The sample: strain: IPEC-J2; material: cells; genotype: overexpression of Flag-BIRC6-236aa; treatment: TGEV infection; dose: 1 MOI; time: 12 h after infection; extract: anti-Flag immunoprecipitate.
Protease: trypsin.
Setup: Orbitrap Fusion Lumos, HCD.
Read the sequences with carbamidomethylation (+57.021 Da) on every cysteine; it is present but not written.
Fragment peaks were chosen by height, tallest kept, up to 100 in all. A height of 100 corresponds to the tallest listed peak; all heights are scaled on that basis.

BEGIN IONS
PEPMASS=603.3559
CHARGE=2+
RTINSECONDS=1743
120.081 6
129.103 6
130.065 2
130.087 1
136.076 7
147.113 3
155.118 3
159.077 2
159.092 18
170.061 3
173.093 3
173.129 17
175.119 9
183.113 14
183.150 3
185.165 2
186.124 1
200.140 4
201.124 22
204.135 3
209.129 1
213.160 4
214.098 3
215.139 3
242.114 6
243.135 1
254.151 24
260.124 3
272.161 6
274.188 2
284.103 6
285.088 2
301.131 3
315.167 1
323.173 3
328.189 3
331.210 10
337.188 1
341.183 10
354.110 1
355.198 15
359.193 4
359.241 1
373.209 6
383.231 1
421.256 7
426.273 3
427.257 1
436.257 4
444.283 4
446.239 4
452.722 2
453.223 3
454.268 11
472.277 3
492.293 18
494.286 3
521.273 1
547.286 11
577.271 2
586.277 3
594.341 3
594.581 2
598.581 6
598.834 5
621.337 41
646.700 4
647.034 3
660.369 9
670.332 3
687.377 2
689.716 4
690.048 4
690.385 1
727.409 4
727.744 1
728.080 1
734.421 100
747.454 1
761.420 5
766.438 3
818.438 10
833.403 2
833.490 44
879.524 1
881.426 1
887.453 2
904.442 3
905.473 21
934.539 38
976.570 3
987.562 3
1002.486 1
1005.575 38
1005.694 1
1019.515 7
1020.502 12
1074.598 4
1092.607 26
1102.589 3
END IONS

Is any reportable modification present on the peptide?
No, none.

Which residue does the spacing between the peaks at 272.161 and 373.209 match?
The two peaks differ by 101.048; this matches threonine (T), residue mass 101.048.

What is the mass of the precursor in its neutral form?
1204.697 Da; that is (m/z − 1.00728) times 2.

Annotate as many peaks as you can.
120.081 -> Imm-F; 159.077 -> int. SA; 173.093 -> int. AT; 173.129 -> a2; 175.119 -> y1; 183.113 -> b2-H2O; 185.165 -> int. VI-CO; 201.124 -> b2; 213.160 -> int. VI; 215.139 -> int. IE-CO; 242.114 -> int. SAT-H2O; 243.135 -> int. IE; 254.151 -> b3-H2O; 260.124 -> int. SAT; 272.161 -> b3; 274.188 -> y2; 355.198 -> b4-H2O; 359.193 -> int. SATV; 373.209 -> b4; 421.256 -> y3; 444.283 -> a5; 454.268 -> b5-H2O; 472.277 -> b5; 492.293 -> y4; 494.286 -> y9-H2O^2+; 594.341 -> precursor-H2O^2+; 621.337 -> y5; 734.421 -> y6; 833.490 -> y7; 934.539 -> y8; 987.562 -> y9-H2O; 1005.575 -> y9; 1074.598 -> y10-H2O; 1092.607 -> y10

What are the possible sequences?
#1 LSATVIEAFVR | fairly confident, 90%

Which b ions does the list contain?
b2, b3, b4 and b5.

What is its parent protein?
valine--tRNA ligase (A0A8D1LAQ7), residues 452 to 462 (not unique: other genes encoding it, 32).

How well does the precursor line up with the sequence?
A theoretical m/z of 603.3481 puts the error at +13.0 ppm.